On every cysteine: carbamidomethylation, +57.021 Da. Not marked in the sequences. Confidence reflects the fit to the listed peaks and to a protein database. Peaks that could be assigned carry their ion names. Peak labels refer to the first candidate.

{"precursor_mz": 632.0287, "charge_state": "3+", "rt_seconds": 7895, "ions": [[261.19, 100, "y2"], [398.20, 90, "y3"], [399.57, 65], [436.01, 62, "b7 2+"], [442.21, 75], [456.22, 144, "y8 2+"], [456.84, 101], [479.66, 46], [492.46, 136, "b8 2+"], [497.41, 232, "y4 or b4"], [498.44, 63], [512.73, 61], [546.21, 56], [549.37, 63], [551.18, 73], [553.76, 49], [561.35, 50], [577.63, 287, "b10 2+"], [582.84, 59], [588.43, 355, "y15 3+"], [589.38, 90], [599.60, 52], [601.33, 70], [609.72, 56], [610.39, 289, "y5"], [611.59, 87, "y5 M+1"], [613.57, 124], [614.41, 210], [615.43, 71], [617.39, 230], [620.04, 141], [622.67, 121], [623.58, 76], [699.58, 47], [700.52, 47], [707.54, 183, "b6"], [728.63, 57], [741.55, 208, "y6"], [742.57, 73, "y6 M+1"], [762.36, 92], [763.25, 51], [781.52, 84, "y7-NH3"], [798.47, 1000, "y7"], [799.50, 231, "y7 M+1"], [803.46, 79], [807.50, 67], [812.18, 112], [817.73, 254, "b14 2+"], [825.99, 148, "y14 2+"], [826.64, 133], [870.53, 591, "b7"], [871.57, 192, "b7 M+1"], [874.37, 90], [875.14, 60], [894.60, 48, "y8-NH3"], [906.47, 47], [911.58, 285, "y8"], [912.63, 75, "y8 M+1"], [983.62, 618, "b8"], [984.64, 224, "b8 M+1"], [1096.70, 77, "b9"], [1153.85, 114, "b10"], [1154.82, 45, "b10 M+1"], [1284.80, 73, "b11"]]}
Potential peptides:
1) [Carbamyl]-SLPRPIYILGMIVHNK	85%
Mods: carbamylation on the N-terminus | Calculated mass: 1893.0659 Da | Mass error: -0.8 ppm | Share of listed intensity explained: 69% | From protein: 4-hydroxy-3-methylbut-2-enyl diphosphate reductase (ispH, P54473) | Location: 30-45

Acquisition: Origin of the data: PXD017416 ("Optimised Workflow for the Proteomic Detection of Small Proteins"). The sample originates from Bacillus subtilis subsp. subtilis str. 168. Sample conditions: strain: 168 trp+; material: cells; extract: Lys-C digest; method: LTQ Orbitrap Elite, CID. The spectra were recorded with CID fragmentation. Fragment tolerance: 0.5 m/z.